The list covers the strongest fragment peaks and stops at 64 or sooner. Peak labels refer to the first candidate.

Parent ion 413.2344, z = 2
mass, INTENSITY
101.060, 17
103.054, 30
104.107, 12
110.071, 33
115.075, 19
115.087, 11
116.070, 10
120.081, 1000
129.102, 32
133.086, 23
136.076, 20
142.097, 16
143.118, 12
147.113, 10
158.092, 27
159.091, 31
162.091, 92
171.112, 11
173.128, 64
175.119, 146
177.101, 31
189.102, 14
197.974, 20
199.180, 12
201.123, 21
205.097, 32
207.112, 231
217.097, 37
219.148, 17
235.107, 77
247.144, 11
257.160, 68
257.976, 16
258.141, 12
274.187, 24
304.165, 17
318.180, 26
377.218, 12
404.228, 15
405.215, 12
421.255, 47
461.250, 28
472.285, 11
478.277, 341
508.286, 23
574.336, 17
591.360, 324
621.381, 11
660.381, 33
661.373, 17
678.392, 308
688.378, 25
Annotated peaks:
mz,ion
120.081,imm. F
478.277,y4
591.360,y5
678.392,y6
207.112,a2
175.119,y1
235.107,b2
257.160,y2-NH3
173.128,int(SL-CO)
421.255,y3
217.097,b2-H2O
660.381,y6-H2O
205.097,int(GF)
177.101,int(GF-CO)
461.250,y4-NH3
158.092,y1-NH3
318.180,int(LGF)
274.187,y2
201.123,int(SL)
574.336,y5-NH3
304.165,int(GFV)
219.148,int(FV-CO)
404.228,p-H2O 2+
405.215,b4
143.118,int(LG-CO)
377.218,a4
171.112,int(LG)
247.144,int(FV)
Peptide: FSLGFVR, firm
Calculated mass: 824.4545 Da | Share of listed intensity explained: 85% | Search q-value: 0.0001 | Measured neutral mass: 824.454 Da

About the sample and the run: Taxonomy: Drosophila melanogaster. Digestion protease: trypsin. Fragmentation by HCD; spectra measured on Q Exactive.